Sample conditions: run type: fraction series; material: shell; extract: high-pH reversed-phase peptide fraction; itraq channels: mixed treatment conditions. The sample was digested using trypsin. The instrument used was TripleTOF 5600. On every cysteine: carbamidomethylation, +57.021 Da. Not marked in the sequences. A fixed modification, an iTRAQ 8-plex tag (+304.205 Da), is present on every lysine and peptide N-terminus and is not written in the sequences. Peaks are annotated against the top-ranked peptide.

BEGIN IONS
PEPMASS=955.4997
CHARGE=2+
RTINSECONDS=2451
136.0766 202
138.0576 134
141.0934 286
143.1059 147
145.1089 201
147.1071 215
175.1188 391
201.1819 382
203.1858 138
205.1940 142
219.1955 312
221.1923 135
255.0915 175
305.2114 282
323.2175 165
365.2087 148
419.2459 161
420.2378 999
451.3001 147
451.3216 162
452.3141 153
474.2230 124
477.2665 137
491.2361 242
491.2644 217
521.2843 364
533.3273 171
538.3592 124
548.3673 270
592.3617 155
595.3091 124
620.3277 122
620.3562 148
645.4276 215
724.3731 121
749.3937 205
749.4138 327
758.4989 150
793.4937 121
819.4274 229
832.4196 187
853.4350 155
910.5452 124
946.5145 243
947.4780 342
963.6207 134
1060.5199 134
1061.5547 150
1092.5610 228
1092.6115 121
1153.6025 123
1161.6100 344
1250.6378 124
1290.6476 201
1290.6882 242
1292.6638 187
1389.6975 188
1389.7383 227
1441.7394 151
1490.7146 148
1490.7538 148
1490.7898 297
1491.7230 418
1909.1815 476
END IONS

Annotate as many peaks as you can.
y1 = 175.1188, tag ion = 305.2114, b1 = 420.2378, y4 = 491.2361, b2 = 521.2843, a3 = 592.3617, b3 = 620.3562, b4 = 749.3937, b5-18 = 832.4196, y8 = 947.4780, b7 = 1092.5610, y10 = 1161.6100, y11 = 1290.6476, b9 = 1290.6882, y12 = 1389.6975, y13 = 1490.7538

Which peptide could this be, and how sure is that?
DTVETIEVVENMAR
Probability correct: 99%

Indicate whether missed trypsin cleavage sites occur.
No.